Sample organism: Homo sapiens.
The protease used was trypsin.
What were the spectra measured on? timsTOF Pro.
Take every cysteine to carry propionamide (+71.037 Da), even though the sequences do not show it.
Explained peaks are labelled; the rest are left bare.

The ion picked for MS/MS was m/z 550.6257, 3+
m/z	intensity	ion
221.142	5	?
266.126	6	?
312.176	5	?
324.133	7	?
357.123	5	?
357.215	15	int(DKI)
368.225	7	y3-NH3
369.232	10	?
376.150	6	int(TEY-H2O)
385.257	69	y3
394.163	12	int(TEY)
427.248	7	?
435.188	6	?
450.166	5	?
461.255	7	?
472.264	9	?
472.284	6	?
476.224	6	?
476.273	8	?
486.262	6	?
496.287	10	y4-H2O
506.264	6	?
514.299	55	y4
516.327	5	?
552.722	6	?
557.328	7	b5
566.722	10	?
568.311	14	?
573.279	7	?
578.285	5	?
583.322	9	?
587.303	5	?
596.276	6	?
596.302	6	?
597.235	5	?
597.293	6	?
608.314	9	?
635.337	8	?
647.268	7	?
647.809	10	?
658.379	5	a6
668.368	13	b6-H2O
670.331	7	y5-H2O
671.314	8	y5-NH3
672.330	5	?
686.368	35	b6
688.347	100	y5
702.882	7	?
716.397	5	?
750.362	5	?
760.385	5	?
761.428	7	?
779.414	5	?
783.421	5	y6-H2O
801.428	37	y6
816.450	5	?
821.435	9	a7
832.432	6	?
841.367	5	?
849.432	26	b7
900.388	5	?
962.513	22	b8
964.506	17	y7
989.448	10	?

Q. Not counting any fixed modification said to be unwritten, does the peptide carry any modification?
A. No, there is none to report.

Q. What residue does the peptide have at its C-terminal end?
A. Arginine, symbol R.

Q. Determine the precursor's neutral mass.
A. Take the m/z, subtract 1.00728, multiply what remains by 3, and you get 1648.855 Da.

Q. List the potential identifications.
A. VDKITEYLCEPLR (0.99)

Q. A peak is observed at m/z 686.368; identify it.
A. At m/z 686.368: b6, corresponding to the first 6 residues (VDKITE), charge 1+.

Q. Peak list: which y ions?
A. y3, y4, y5, y6 and y7.

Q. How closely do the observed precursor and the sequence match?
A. The calculated m/z equals 550.6238; accordingly, the error equals +3.5 ppm.

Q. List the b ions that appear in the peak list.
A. b5, b6, b7 and b8.